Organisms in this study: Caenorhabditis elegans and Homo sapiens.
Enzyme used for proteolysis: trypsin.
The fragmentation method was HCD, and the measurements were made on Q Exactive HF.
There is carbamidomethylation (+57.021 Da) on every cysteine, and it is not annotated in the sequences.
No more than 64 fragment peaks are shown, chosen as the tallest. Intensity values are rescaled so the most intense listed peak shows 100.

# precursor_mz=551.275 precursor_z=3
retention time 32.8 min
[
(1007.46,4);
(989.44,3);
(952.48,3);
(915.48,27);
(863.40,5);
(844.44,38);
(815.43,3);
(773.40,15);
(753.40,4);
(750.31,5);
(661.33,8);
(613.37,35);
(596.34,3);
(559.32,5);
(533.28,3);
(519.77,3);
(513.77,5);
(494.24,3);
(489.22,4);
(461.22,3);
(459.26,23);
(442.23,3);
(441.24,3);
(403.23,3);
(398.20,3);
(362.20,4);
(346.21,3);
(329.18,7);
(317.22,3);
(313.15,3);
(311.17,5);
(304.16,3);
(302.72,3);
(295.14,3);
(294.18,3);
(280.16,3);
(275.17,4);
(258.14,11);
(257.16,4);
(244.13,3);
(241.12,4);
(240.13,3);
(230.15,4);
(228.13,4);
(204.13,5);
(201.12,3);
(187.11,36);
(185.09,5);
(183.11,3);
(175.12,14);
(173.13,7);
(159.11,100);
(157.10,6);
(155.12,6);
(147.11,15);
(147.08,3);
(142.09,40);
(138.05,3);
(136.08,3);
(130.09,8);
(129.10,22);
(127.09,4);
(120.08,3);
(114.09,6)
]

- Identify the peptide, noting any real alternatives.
  SVGSPSNAHNEIPSQK
Confidence: very high
Next best: nothing close

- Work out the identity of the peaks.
  159.11: a2, 187.11: b2, 459.26: y4, 129.10: y1-H2O, 147.11: y1, 258.14: y2-NH3, 661.33: y12++, 130.09: y1-NH3, 257.16: y2-H2O, 275.17: y2, 362.20: y3, 494.24: int(HNEI), 815.43: y7, 244.13: b3, 441.24: y4-H2O, 313.15: b4-H2O, 442.23: y4-NH3, 952.48: y8

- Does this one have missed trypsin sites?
  Count: 0.

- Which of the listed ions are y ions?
  y1, y2, y3, y4, y7, y8 and y12.